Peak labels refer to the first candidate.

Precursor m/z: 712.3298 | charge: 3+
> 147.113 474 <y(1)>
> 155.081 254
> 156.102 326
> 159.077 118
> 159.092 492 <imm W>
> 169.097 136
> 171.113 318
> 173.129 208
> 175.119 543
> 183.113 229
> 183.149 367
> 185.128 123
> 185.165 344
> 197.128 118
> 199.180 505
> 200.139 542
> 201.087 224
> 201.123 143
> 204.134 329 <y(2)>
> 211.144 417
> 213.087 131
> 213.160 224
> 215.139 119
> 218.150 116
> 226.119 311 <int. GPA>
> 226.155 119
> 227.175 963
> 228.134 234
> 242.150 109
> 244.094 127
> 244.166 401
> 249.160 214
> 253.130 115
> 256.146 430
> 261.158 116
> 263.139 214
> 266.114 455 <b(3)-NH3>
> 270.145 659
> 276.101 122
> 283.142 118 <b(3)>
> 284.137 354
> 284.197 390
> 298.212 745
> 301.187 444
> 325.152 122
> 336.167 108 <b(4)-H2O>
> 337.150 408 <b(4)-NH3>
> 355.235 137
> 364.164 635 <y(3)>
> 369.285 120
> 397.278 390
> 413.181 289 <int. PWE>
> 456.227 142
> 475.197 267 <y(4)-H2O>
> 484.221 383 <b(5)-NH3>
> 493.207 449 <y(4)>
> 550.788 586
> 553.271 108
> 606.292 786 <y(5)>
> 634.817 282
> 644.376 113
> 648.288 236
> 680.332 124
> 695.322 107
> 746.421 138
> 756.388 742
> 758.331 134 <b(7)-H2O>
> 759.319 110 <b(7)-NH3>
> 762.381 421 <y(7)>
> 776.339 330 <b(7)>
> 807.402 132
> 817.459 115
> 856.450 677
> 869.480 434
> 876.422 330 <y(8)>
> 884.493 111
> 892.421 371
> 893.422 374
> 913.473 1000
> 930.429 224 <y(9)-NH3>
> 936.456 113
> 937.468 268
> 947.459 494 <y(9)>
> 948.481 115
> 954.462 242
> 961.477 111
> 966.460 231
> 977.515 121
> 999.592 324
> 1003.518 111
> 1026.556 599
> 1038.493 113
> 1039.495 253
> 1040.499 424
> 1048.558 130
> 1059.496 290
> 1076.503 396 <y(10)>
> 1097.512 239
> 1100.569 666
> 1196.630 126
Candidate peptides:
- QGPAFM[+15.9949]QPWEANGVIEC[+57.0215]GK (prob. 0.99)
Modifications: oxidation on M6 and carbamidomethylation on C17
Chemical formula: C93H139N25O29S2
Calculated monoisotopic mass: 2133.9612 Da
Intensity explained: 26%
Cleavages seen: 11 of 18
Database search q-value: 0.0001
From protein: 4-hydroxy-4-methyl-2-oxoglutarate aldolase (PANT1444_LOCUS11995, A0A7S0EUQ9)
Stretches of unproven order: Q1-P3, A4-Q7, P8-W9, G13-V14

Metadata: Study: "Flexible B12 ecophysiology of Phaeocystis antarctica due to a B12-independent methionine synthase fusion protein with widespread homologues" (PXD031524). Species sampled: Phaeocystis antarctica. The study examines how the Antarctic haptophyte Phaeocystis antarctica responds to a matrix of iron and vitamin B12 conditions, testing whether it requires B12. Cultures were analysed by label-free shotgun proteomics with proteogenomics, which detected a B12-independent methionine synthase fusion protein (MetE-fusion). Cleavage enzyme: trypsin. Spectra from Q Exactive.